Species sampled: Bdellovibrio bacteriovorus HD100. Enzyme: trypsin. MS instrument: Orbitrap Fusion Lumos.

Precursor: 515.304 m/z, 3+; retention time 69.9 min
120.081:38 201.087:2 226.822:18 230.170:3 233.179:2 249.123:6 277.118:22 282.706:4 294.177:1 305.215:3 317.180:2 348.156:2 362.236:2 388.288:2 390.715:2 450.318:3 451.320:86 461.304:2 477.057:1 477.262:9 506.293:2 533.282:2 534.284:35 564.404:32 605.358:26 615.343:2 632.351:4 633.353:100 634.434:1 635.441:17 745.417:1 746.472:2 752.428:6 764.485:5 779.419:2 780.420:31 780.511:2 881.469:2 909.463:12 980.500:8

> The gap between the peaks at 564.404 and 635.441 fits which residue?
The interval measures 71.037 and matches alanine (A), residue mass 71.037.

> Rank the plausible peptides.
[TMTpro]-GDGVFEAIK[TMTpro]
Confidence in the match: 99%

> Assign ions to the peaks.
120.08 is immonium F; 201.09 is int(EA); 249.12 is int(FE-CO); 277.12 is int(FE); 282.71 is y2(2+); 305.22 is tag ion; 348.16 is int(FEA); 362.24 is b1; 451.32 is y1; 477.26 is b2; 506.29 is a3; 534.28 is b3; 564.40 is y2; 605.36 is a4; 615.34 is b4-H2O; 633.35 is b4; 635.44 is y3; 746.47 is y4-H2O; 752.43 is a5; 764.49 is y4; 780.42 is b5; 881.47 is a6; 909.46 is b6; 980.50 is b7

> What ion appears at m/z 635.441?
The peak at m/z 635.441 belongs to y3, i.e. the last 3 residues (AIK), charge 1+.

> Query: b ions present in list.
b1, b2, b3, b4, b5, b6 and b7.